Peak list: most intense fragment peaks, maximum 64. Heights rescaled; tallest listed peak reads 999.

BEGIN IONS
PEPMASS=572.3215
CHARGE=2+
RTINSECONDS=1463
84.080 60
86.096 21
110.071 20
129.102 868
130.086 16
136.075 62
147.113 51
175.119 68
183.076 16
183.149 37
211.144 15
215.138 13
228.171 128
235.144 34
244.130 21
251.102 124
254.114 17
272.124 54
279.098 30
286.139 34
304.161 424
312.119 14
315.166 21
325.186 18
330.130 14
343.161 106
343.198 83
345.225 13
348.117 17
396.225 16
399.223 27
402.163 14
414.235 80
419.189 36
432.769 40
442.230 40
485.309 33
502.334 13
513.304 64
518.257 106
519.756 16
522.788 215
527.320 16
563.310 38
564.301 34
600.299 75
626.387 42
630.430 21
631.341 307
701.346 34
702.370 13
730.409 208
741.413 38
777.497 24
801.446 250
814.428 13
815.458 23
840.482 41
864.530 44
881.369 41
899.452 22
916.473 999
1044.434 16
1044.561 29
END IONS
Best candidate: VKDAVIVDER (prob. 99%)
Formula: C49H86N14O17
Monoisotopic mass: 1142.6295 Da
Precursor mass error: -1.0 ppm
Share of listed intensity explained: 62%
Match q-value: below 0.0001
Ions assigned: 84.080 [immonium K-NH3], 86.096 [immonium L/I], 175.119 [y1], 211.144 [b2-NH3], 228.171 [b2], 244.130 [internal KD], 286.139 [internal DAV], 304.161 [y2], 315.166 [internal KDA], 325.186 [b3-H2O], 343.198 [b3], 396.225 [b4-H2O], 399.223 [internal DAVI], 402.163 [y3-NH3], 414.235 [b4], 419.189 [y3], 485.309 [a5], 513.304 [b5], 518.257 [y4], 522.788 [y9 2+], 626.387 [b6], 631.341 [y5], 730.409 [y6], 801.446 [y7], 840.482 [b8], 899.452 [y8-NH3], 916.473 [y8], 1044.561 [y9]

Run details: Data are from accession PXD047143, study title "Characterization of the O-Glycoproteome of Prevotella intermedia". Sample: Prevotella intermedia ATCC 25611 = DSM 20706. Recorded for this sample: strain: ATCC 25611. Cleavage enzyme: trypsin. Instrument = Orbitrap Fusion Lumos.